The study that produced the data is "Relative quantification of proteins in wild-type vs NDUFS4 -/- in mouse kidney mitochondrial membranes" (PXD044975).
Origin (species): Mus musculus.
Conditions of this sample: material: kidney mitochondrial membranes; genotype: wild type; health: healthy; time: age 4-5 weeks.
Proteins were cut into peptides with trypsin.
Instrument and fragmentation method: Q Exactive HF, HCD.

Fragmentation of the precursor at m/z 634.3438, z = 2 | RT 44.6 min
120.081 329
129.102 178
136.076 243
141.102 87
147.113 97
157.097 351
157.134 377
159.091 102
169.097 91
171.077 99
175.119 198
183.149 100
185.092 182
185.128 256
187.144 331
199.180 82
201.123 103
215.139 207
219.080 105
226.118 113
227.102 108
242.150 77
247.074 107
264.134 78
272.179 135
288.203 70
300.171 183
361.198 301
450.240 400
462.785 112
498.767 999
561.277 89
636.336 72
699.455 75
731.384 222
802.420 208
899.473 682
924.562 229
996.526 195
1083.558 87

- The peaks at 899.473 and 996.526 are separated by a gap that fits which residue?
  Delta = 97.053; match: proline (P) (residue mass 97.053).

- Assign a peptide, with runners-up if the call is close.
  * ALSPPAGLAEWR	firm, 99%

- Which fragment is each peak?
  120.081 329 ?
129.102 178 ?
136.076 243 ?
141.102 87 internal-PA-28
147.113 97 ?
157.097 351 internal-SP-28
157.134 377 a2
159.091 102 W immonium
169.097 91 internal-PA
171.077 99 ?
175.119 198 y1
183.149 100 ?
185.092 182 internal-SP
185.128 256 b2
187.144 331 ?
199.180 82 ?
201.123 103 internal-LS
215.139 207 ?
219.080 105 ?
226.118 113 internal-PAG
227.102 108 ?
242.150 77 internal-AGL
247.074 107 ?
264.134 78 ?
272.179 135 ?
288.203 70 ?
300.171 183 ?
361.198 301 y2
450.240 400 y8(2+)
462.785 112 ?
498.767 999 y9(2+)
561.277 89 y4
636.336 72 ?
699.455 75 ?
731.384 222 y6
802.420 208 y7
899.473 682 y8
924.562 229 ?
996.526 195 y9
1083.558 87 y10

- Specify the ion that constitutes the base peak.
  It is y9(2+) at m/z 498.767: the last 9 residues (PPAGLAEWR), charge 2+.